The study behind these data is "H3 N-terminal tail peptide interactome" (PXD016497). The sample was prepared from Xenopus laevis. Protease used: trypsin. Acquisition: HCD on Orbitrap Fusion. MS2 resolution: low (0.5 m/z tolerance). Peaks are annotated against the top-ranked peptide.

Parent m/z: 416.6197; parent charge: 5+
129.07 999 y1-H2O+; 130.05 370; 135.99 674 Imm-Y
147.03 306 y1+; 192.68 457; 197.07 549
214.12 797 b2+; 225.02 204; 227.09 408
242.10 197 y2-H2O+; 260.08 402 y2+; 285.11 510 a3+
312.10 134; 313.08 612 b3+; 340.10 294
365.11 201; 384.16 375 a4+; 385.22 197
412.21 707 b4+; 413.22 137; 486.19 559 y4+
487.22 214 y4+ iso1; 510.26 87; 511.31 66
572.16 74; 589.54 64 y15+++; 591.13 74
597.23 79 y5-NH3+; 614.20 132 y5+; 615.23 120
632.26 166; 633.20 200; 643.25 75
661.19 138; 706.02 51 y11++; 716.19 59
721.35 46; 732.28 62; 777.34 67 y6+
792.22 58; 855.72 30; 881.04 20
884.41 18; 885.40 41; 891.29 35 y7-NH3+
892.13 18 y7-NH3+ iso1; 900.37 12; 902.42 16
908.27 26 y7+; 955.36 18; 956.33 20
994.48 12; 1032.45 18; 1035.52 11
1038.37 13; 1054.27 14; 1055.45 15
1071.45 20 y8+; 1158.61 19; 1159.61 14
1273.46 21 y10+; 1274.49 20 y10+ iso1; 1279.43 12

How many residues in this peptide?
The peptide is 18 residues long.

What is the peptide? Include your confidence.
* GRVVVASHDSYMYKPELK 0.99

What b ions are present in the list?
b2, b3 and b4.

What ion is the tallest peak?
Assignment for m/z 129.07: y1-H2O+, i.e. the last residue (K), charge 1+ after loss of water.

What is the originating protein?
TRPM8 channel-associated factor homolog (LOC108711268, A0A1L8GZZ1), residues 261 to 278.

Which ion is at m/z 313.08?
That peak, m/z 313.08, is b3+: the first 3 residues (GRV), charge 1+.